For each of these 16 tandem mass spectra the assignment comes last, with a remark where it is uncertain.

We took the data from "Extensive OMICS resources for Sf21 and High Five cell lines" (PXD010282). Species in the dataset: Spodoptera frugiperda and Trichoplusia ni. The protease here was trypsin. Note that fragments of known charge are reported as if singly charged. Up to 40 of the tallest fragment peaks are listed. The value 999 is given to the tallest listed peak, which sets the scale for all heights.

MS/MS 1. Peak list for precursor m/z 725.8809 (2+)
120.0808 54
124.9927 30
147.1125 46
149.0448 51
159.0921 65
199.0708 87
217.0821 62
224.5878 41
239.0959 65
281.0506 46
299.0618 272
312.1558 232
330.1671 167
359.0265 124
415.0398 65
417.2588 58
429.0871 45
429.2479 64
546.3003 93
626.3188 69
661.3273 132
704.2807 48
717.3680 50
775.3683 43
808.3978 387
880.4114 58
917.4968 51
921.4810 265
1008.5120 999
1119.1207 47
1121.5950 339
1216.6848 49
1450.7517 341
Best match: ESLLSLFDENRK (0.99)
Fragment matches: {"1008.51": "y8", "808.40": "y6", "1450.75": "p", "1121.60": "y9", "921.48": "y7", "312.16": "b3-H2O", "330.17": "b3", "661.33": "y5", "546.30": "y4", "199.07": "b2-H2O", "217.08": "b2", "417.26": "y3", "120.08": "imm F", "717.37": "p-NH3²⁺", "147.11": "y1"}

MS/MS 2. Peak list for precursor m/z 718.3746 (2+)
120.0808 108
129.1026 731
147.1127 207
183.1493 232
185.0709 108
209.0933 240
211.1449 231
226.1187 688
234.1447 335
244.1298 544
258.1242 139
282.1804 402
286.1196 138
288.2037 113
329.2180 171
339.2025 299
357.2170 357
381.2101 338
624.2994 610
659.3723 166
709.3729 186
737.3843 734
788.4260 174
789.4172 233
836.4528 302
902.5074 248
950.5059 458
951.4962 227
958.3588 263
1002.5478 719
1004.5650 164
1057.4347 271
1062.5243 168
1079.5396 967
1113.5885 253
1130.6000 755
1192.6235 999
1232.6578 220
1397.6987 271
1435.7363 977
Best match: DKIENVINEFSK (0.99)
Fragment matches: {"1192.62": "y10", "1435.74": "p", "1079.54": "y9", "737.38": "y6", "129.10": "y1-H2O", "226.12": "b2-H2O", "624.30": "y5", "244.13": "b2", "357.22": "b3", "381.21": "y3", "234.14": "y2", "836.45": "y7", "339.20": "b3-H2O", "147.11": "y1", "709.37": "p-H2O²⁺", "329.22": "a3", "120.08": "imm F"}

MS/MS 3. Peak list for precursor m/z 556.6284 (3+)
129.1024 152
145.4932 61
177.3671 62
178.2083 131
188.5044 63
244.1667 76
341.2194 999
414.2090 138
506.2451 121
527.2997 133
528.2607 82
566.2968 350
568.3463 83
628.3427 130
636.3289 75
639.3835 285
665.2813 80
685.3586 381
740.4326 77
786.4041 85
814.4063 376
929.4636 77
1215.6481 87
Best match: RQELTGENTAVQPPK (0.99)
Fragment matches: {"341.22": "y3", "685.36": "b6", "814.41": "b7", "639.38": "y6", "129.10": "y1-H2O", "414.21": "b3", "527.30": "b4", "628.34": "b5", "506.25": "b9-H2O²⁺", "568.35": "y5", "740.43": "y7", "244.17": "y2"}

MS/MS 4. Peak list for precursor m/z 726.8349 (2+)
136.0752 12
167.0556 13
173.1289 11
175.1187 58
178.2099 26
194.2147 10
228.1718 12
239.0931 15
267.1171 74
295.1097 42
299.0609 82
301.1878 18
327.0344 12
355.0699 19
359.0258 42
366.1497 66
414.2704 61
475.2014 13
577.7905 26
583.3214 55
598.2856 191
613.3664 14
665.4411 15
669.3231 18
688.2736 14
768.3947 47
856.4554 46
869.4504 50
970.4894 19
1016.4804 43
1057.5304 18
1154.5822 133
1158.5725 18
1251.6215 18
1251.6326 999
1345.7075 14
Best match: MYAAC(cam)GADGAAPAVK (0.90)
Fragment matches: {"267.12": "a2", "366.15": "b3", "414.27": "y4", "856.46": "y10", "1016.48": "y11", "295.11": "b2", "1158.57": "y13", "613.37": "y7", "228.17": "y2-H2O", "136.08": "imm Y"}

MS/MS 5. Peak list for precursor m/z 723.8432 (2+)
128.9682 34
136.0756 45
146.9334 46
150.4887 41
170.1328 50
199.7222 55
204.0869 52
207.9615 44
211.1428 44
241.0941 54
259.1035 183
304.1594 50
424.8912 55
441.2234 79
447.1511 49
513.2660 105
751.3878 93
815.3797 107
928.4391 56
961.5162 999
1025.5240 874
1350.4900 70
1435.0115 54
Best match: GSNYPIM(ox)NLHER (0.90)
Fragment matches: {"1025.52": "y8", "259.10": "b3", "815.38": "y6", "513.27": "y8²⁺", "751.39": "y6-CH4SO", "441.22": "y3", "241.09": "b3-H2O", "304.16": "y2", "136.08": "imm Y", "211.14": "internal PI"}

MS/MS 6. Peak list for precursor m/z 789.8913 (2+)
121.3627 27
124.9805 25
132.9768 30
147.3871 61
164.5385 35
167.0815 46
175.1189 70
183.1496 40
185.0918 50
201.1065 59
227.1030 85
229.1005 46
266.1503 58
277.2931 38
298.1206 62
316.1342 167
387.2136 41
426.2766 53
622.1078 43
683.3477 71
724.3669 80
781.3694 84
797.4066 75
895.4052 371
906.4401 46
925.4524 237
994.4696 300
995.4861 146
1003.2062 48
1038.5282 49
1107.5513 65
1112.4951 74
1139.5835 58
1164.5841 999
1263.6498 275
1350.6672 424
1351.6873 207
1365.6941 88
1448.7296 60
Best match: MPSVGLVNQWYER (0.99)
Fragment matches: {"1164.58": "y9", "1350.67": "y11", "895.41": "y6", "994.47": "y7", "1263.65": "y10", "316.13": "b3", "781.37": "y5", "724.37": "y12²⁺", "175.12": "y1", "1107.55": "y8", "298.12": "b3-H2O", "201.11": "a2", "185.09": "internal PS", "229.10": "b2", "167.08": "internal PS-H2O"}

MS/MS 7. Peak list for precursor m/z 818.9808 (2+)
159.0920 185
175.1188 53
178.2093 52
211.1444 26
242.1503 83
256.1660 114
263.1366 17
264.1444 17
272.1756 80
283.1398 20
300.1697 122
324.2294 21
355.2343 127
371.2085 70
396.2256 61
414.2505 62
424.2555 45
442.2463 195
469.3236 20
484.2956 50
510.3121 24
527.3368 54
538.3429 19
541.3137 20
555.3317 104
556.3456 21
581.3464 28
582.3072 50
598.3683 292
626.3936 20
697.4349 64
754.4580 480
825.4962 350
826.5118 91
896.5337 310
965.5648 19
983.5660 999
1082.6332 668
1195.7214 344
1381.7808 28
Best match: AALWLVSAAGVPLAAAR (0.99)
Fragment matches: {"983.57": "y11", "1082.63": "y12", "754.46": "y8", "825.50": "y9", "1195.72": "y13", "896.53": "y10", "598.37": "y6", "442.25": "b4", "159.09": "imm W", "300.17": "y3-NH3", "256.17": "b3", "555.33": "b5", "371.21": "y4-NH3", "697.43": "y7", "414.25": "a4", "527.34": "a5", "175.12": "y1", "484.30": "internal ALWL", "424.26": "internal PLAAA", "581.35": "y6-NH3", "211.14": "internal PL"}

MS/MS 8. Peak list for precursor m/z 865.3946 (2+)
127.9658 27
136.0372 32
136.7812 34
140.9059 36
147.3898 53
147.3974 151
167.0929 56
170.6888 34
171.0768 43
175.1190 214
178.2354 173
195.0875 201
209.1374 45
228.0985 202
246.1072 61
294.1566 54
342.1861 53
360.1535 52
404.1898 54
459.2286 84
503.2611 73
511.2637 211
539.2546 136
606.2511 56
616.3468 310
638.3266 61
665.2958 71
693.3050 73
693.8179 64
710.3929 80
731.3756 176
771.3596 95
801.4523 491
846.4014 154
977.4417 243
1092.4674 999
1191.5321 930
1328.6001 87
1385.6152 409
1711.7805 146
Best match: STGVGHVDMDDIVNDR (0.99)
Fragment matches: {"1092.47": "y9", "1191.53": "y10", "1385.62": "y12", "616.35": "y5", "977.44": "y8", "175.12": "y1", "511.26": "a6", "228.10": "b3-H2O", "195.09": "internal GH", "731.38": "y6", "846.40": "y7", "539.25": "b6", "771.36": "y14²⁺", "1328.60": "y11", "503.26": "y4", "693.31": "y12²⁺", "638.33": "b7", "246.11": "b3", "167.09": "internal GH-CO", "404.19": "y3", "294.16": "internal VGH", "171.08": "b2-H2O"}

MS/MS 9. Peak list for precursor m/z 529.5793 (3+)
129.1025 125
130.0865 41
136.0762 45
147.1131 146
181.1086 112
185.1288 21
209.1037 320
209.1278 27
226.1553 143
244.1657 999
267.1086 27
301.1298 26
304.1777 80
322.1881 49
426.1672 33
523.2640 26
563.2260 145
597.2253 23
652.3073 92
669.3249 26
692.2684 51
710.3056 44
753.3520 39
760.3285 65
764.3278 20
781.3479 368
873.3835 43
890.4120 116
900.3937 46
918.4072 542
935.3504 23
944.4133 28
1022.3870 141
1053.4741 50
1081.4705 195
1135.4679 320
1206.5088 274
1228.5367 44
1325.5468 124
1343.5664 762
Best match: HALSNEEHYFDPK (0.99)
Fragment matches: {"244.17": "y2", "1343.57": "b11", "918.41": "b8", "781.35": "b7", "209.10": "b2", "1081.47": "b9", "147.11": "y1", "563.23": "internal HYFD", "226.16": "y2-H2O", "129.10": "y1-H2O", "1325.55": "b11-H2O", "890.41": "a8", "181.11": "a2", "652.31": "b6", "304.18": "b3-H2O", "1053.47": "a9", "322.19": "b3", "900.39": "b8-H2O", "136.08": "imm Y", "1228.54": "b10", "130.09": "y1-NH3", "753.35": "a7", "426.17": "internal YFD", "267.11": "internal EH", "523.26": "b5", "669.32": "y5", "301.13": "internal HY", "185.13": "internal AL", "764.33": "b7-NH3"}

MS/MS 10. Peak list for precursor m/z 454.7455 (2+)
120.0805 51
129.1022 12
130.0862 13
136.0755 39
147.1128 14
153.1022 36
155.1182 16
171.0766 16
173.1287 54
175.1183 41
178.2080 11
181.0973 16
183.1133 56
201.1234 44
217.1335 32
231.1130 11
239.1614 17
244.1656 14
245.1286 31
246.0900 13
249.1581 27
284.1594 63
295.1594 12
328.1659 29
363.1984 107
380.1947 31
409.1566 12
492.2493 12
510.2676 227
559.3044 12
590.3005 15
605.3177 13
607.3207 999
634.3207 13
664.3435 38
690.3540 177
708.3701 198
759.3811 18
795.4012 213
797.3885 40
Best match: LSTPFTSR (0.99)
Fragment matches: {"607.32": "y5", "510.27": "y4", "795.40": "y7", "708.37": "y6", "690.35": "y6-H2O", "363.20": "y3", "284.16": "b3-H2O", "183.11": "b2-H2O", "173.13": "a2", "120.08": "imm F", "201.12": "b2", "175.12": "y1", "217.13": "internal PF-CO", "245.13": "internal PF", "295.16": "y5-H2O²⁺"}

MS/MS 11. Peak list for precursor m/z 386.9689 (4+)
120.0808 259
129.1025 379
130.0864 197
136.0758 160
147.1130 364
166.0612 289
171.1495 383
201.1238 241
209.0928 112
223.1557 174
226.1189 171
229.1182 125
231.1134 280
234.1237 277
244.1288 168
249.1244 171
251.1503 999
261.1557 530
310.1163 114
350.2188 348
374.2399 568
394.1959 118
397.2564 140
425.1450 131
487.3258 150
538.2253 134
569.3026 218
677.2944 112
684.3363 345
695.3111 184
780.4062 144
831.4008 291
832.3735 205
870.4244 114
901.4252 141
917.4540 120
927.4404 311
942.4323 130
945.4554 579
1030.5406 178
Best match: IHVAGGDHTGIIINK (0.99)
Fragment matches: {"251.15": "b2", "945.46": "b10", "374.24": "y3", "261.16": "y2", "129.10": "y1-H2O", "147.11": "y1", "350.22": "b3", "927.44": "b10-H2O", "130.09": "y1-NH3", "223.16": "a2", "244.13": "y2-NH3", "487.33": "y4", "917.45": "a10", "394.20": "b8²⁺", "870.42": "b9-H2O", "310.12": "internal GDH"}

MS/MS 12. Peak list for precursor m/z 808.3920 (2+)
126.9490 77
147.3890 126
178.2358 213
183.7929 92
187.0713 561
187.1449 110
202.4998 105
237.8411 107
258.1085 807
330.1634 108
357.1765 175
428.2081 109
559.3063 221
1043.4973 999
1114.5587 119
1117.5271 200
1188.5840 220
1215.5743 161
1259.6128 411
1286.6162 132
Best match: DAAVAAC(cam)GNINPDSLK (0.90)
Fragment matches: {"258.11": "b3", "187.07": "b2", "1259.61": "y12", "559.31": "y5", "1188.58": "y11", "1117.53": "y10", "357.18": "b4", "428.21": "b5"}

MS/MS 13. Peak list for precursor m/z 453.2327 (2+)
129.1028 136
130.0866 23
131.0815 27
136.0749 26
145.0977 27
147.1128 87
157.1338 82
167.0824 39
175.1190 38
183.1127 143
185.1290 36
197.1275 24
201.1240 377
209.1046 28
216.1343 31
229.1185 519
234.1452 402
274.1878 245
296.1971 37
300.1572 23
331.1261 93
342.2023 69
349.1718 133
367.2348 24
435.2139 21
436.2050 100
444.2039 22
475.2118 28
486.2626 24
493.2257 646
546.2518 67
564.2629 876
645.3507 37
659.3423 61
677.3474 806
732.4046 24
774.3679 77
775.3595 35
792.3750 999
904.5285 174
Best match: IDLAGSDSK (0.99)
Fragment matches: {"792.38": "y8", "564.26": "y6", "677.35": "y7", "493.23": "y5", "229.12": "b2", "234.15": "y2", "201.12": "a2", "129.10": "y1-H2O", "349.17": "y3", "436.21": "y4", "331.13": "internal AGSD", "147.11": "y1", "157.13": "internal LA-CO", "774.37": "y8-H2O", "342.20": "b3", "546.25": "y6-H2O", "659.34": "y7-H2O", "185.13": "internal LA", "216.13": "y2-H2O", "475.21": "y5-H2O", "130.09": "y1-NH3", "300.16": "internal DLA"}

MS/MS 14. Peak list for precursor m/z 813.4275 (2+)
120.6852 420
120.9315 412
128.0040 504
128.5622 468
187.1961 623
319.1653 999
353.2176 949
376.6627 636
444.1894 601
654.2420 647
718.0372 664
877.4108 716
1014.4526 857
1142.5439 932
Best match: IGVTIKHEDADKDGK (0.60)
Fragment matches: {"319.17": "y3", "353.22": "b4-H2O", "1142.54": "y10", "1014.45": "y9"}

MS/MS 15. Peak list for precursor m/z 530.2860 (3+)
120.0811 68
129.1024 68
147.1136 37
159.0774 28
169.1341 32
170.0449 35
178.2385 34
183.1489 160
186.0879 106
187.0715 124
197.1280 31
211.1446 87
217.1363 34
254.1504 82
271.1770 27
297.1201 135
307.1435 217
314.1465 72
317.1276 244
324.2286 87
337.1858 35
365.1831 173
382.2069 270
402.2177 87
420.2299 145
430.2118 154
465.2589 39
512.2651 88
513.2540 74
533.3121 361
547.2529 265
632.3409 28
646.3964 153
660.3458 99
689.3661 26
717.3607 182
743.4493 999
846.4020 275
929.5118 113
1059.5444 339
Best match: KMTDAIGEPILLC(cam)K (0.99)
Fragment matches: {"743.45": "y6", "533.31": "y4", "846.40": "b8", "547.25": "b5", "307.14": "y2", "717.36": "b7", "183.15": "internal PI-CO", "646.40": "y5", "420.23": "y3", "187.07": "internal DA", "929.51": "y8", "660.35": "b6", "402.22": "y3-H2O", "211.14": "internal PI", "324.23": "internal PIL", "129.10": "y1-H2O", "465.26": "y8²⁺", "147.11": "y1", "632.34": "a6", "159.08": "internal DA-CO", "689.37": "a7"}

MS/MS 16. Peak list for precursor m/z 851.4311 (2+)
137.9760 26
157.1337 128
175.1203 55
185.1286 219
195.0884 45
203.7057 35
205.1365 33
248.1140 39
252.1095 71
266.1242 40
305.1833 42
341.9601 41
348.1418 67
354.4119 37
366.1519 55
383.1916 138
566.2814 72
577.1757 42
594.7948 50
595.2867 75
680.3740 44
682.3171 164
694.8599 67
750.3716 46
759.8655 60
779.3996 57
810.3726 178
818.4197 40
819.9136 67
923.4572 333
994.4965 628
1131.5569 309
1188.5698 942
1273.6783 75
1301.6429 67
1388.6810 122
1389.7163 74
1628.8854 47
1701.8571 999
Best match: ALESIGHALQSQYER (0.99)
Fragment matches: {"1701.86": "p", "1188.57": "y10", "994.50": "y8", "923.46": "y7", "1131.56": "y9", "185.13": "b2", "810.37": "y6", "682.32": "y5", "383.19": "b4-H2O", "157.13": "a2", "1388.68": "y12", "595.29": "y4", "566.28": "y9²⁺", "1301.64": "y11", "694.86": "y12²⁺", "779.40": "b8", "175.12": "y1", "594.79": "y10²⁺", "750.37": "y13-H2O²⁺", "195.09": "internal GH", "266.12": "internal GHA"}